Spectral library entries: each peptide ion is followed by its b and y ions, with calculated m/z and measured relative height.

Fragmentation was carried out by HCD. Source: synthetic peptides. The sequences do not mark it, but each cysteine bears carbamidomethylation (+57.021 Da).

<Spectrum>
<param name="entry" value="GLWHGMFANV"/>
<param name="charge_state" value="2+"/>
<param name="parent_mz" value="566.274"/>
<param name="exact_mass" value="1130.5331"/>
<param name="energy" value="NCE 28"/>
<m_z>900.419 829.381 1014.461 232.129 682.313 118.086 494.251 171.113 551.273 450.713</m_z>
<intensity>1000 706 698 565 466 367 200 123 116 107</intensity>
<assignment>"b8" "b7" "b9" "y2" "b6" "y1" "b4" "b2" "b5" "b8^2"</assignment>
</Spectrum>

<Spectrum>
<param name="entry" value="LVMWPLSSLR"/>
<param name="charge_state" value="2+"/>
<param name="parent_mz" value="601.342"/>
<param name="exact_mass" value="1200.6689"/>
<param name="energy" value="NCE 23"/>
<m_z>672.404 989.524 213.160 858.483 495.265 344.200 530.280 429.745 336.706 462.267 575.351 544.800 175.119 1088.592 375.235 740.416 288.203</m_z>
<intensity>1000 439 318 302 301 231 203 120 61 27 23 23 22 21 10 7 6</intensity>
<assignment>"y6" "y8" "b2" "y7" "y8^2" "b3" "b4" "y7^2" "y6^2" "y4" "y5" "y9^2" "y1" "y9" "y3" "b6" "y2"</assignment>
</Spectrum>

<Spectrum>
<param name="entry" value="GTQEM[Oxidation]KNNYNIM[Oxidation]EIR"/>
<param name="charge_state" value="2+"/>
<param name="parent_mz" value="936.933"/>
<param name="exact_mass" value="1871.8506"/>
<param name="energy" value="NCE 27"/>
<m_z>1182.557 564.281 175.119 1310.652 288.203 729.347 919.394 1068.514 954.471 791.408 416.178 857.898 417.246 563.213 793.869 1309.584 805.351 655.830 1457.688 908.422 1082.457 677.365 1196.500 287.135 1586.730 691.308 1698.746 849.877 1585.662 1456.620 159.076</m_z>
<intensity>1000 522 497 494 476 470 450 432 397 373 301 260 233 219 212 192 177 175 173 122 121 113 107 101 97 85 82 82 80 43 38</intensity>
<assignment>"y9" "y4" "y1" "y10" "y2" "y11^2" "b8" "y8" "y7" "y6" "b4" "y13^2" "y3" "b5" "y12^2" "b11" "b7" "y10^2" "y11" "y14^2" "b9" "y5" "b10" "b3" "y12" "b6" "b14" "b14^2" "b13" "b12" "b2"</assignment>
</Spectrum>

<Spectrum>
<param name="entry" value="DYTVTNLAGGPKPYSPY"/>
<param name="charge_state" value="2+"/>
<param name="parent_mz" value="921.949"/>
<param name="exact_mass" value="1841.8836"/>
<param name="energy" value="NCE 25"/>
<m_z>279.134 965.473 1036.510 366.166 380.145 807.388 626.282 1364.684 908.451 851.430 279.098 1263.637 1149.594 878.425 580.261 479.214 1564.764 782.886 782.904 1217.616 992.468 935.447 694.304 1477.732 682.846 754.377 1463.753 831.412 182.081 732.380 864.436</m_z>
<intensity>1000 303 284 186 152 123 115 106 94 89 74 74 64 62 45 44 41 37 37 32 30 20 19 17 16 15 13 12 11 10 7</intensity>
<assignment>"y2" "y9" "y10" "y3" "b3" "b7" "y5" "y13" "y8" "y7" "b2" "y12" "y11" "b8" "b5" "b4" "b15" "b15^2" "y15^2" "b12" "b10" "b9" "b6" "b14" "y13^2" "y6" "y14" "b16^2" "y1" "y14^2" "y16^2"</assignment>
</Spectrum>

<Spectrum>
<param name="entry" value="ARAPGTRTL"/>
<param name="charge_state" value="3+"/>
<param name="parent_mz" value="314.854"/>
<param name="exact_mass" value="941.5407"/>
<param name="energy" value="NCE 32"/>
<m_z>228.146 299.183 547.320 490.298 389.251 453.257 355.706 233.150 132.102 436.259 406.230 644.373 322.690</m_z>
<intensity>1000 976 457 260 162 103 78 73 59 27 24 24 18</intensity>
<assignment>"b2" "b3" "y5" "y4" "y3" "b5" "b7^2" "y2" "y1" "y8^2" "b8^2" "y6" "y6^2"</assignment>
</Spectrum>

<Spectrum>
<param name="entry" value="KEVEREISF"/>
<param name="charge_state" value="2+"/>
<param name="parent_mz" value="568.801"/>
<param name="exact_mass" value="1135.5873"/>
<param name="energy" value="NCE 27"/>
<m_z>1008.500 879.457 486.256 486.261 442.745 253.118 884.484 780.389 166.086 651.346 971.516 357.213 771.400 386.203 258.145 642.357 366.202</m_z>
<intensity>1000 822 486 486 406 357 272 230 207 120 78 75 67 67 63 26 22</intensity>
<assignment>"y8" "y7" "b4" "b8^2" "b7^2" "y2" "b7" "y6" "y1" "y5" "b8" "b3" "b6" "b6^2" "b2" "b5" "y3"</assignment>
</Spectrum>

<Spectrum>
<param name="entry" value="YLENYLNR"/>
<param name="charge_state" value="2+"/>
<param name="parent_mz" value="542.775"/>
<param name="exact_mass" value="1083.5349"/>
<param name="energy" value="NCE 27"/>
<m_z>808.395 679.352 277.155 921.479 402.246 565.309 289.162 406.197 461.243 175.119 683.304 404.701 283.158 796.388 340.180</m_z>
<intensity>1000 323 311 158 139 114 92 47 35 34 17 10 6 5 2</intensity>
<assignment>"y6" "y5" "b2" "y7" "y3" "y4" "y2" "b3" "y7^2" "y1" "b5" "y6^2" "y4^2" "b6" "y5^2"</assignment>
</Spectrum>

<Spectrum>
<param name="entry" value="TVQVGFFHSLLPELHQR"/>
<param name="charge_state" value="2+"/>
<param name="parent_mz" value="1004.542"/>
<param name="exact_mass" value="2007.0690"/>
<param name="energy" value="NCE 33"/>
<m_z>779.409 779.416 1229.668 1229.675 1092.616 329.182 892.500 1376.743 1580.833 175.119 553.320 1003.500 916.468 840.454 201.123 485.272</m_z>
<intensity>1000 1000 653 653 609 536 394 303 293 251 167 151 148 105 98 85</intensity>
<assignment>"b7" "y6" "b11" "y10" "y9" "b3" "y7" "y11" "y13" "y1" "y4" "b9" "b8" "y14^2" "b2" "b5"</assignment>
</Spectrum>

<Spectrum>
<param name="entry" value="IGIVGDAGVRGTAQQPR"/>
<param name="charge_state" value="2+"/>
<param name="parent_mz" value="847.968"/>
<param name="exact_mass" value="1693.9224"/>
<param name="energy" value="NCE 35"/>
<m_z>570.815 284.197 757.395 272.172 1423.765 171.113 175.119 535.297 706.374 628.329 599.326 995.563 938.542 400.230 791.426 700.374 656.839 548.809 528.289 762.916 383.265 457.252 555.314 1167.648 506.786 1096.611 1520.818 683.372 782.441 440.287 626.351 712.386 498.285 1255.650</m_z>
<intensity>1000 133 126 93 55 53 47 37 35 30 25 24 24 22 21 20 20 19 19 18 18 17 12 12 8 8 7 7 6 5 5 5 4 4</intensity>
<assignment>"y11^2" "b3" "y7" "y2" "b15" "b2" "y1" "y10^2" "y14^2" "y12^2" "y5" "b11" "b10" "y3" "y16^2" "y6" "y13^2" "b12^2" "y4" "y15^2" "b4" "y8^2" "b6" "b13" "y9^2" "b12" "b16" "b8" "b9" "b5" "b7" "b15^2" "b11^2" "y12"</assignment>
</Spectrum>

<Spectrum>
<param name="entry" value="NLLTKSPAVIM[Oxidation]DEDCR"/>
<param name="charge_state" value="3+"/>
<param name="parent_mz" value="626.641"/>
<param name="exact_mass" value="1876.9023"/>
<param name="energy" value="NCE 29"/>
<m_z>841.281 694.246 335.150 924.551 825.895 228.134 954.366 477.686 769.353 825.483 579.219 341.218 421.144 1221.524 718.829 175.119 450.177 611.266 442.266 1037.635 1308.556 657.393 654.782 462.779 882.437 1053.434 413.245 570.361 852.403 519.321</m_z>
<intensity>1000 977 681 608 577 542 420 410 402 398 294 282 252 244 199 174 147 133 108 106 102 92 87 81 62 61 51 49 48 35</intensity>
<assignment>"y6" "y5" "y2" "b9" "y14^2" "b2" "y7" "y7^2" "y13^2" "b8" "y4" "b3" "y6^2" "y10" "y12^2" "y1" "y3" "y10^2" "b4" "b10" "y11" "b6" "y11^2" "b9^2" "y15^2" "y8" "b8^2" "b5" "b15^2" "b10^2"</assignment>
</Spectrum>

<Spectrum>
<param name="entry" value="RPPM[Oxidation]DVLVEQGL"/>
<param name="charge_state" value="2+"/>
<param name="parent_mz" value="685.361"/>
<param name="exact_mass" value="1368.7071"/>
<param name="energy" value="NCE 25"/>
<m_z>924.497 1053.540 825.429 619.814 527.273 462.752 591.303 317.182 712.345 189.123 446.225 413.218 1181.598 132.102 545.293 1238.620 613.276 658.377 254.161 356.676 498.249</m_z>
<intensity>1000 631 508 504 386 278 252 238 177 154 154 131 126 60 59 43 42 35 29 19 13</intensity>
<assignment>"b8" "b9" "b7" "b11^2" "b9^2" "b8^2" "b10^2" "y3" "b6" "y2" "y4" "b7^2" "b10" "y1" "y5" "b11" "b5" "y6" "b2" "b6^2" "b4"</assignment>
</Spectrum>

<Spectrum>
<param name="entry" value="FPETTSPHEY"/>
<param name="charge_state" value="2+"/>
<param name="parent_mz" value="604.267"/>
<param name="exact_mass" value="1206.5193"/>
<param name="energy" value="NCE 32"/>
<m_z>530.733 545.235 834.363 963.405 448.183 449.209 245.128 733.315 632.267 1060.458 182.081 374.171 513.730 897.410 663.298 760.351 311.124 475.219 367.161 417.685</m_z>
<intensity>1000 614 550 511 256 242 230 219 147 144 126 107 94 80 52 43 36 29 15 13</intensity>
<assignment>"y9^2" "y4" "y7" "y8" "y3" "b8^2" "b2" "y6" "y5" "y9" "y1" "b3" "b9^2" "b8" "b6" "b7" "y2" "b4" "y6^2" "y7^2"</assignment>
</Spectrum>

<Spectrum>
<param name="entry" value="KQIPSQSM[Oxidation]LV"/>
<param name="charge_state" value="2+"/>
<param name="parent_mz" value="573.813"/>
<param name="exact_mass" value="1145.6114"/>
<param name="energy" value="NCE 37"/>
<m_z>370.245 231.170 916.456 682.388 769.420 257.161 777.381 554.330 118.086 385.214 467.298 378.206 1029.540</m_z>
<intensity>1000 261 225 212 180 171 142 104 95 73 59 49 19</intensity>
<assignment>"b3" "y2" "b8" "b6" "b7" "b2" "y7" "b5" "y1" "b7^2" "b4" "y3" "b9"</assignment>
</Spectrum>